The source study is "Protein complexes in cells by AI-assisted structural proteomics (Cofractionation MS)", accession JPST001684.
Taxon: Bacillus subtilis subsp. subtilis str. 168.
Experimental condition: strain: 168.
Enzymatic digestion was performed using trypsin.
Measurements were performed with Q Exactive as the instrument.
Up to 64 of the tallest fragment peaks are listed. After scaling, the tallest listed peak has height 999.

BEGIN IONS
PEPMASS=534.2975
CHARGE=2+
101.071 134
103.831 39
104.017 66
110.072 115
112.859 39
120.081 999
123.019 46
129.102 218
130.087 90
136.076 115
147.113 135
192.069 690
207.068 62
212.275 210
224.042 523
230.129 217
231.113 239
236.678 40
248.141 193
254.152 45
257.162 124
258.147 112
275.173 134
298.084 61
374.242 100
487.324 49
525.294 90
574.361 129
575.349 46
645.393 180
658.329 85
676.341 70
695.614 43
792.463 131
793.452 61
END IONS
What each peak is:
| m/z | ion |
|---|---|
| 147.113 | y_1+ +K |
| 275.173 | y_2+ +Q |
| 374.242 | y_3+ +V |
| 487.324 | y_4+ +L |
| 574.361 | y_5+ +S |
| 645.393 | y_6+ +A |
| 792.463 | y_7+ +F |
| 129.102 | y_1-H2O+ |
| 130.087 | y_1-NH3+ |
| 257.162 | y_2-H2O+ |
| 258.147 | y_2-NH3+ |
| 676.341 | b_6-H2O+ |
| 101.071 | a_1+ |
| 248.141 | a_2+ |
| 525.294 | precursor-H2O++ |
| 120.081 | immonium F |
Matches: {"QFFASLVQK": "secure, 99%"}
Elemental formula: C51H78N12O13
Error: -0.6 ppm
Explained intensity: 51%
Bonds covered: 7 of 8
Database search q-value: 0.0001
Species: Bacillus subtilis
Precursor neutral mass: 1066.580 Da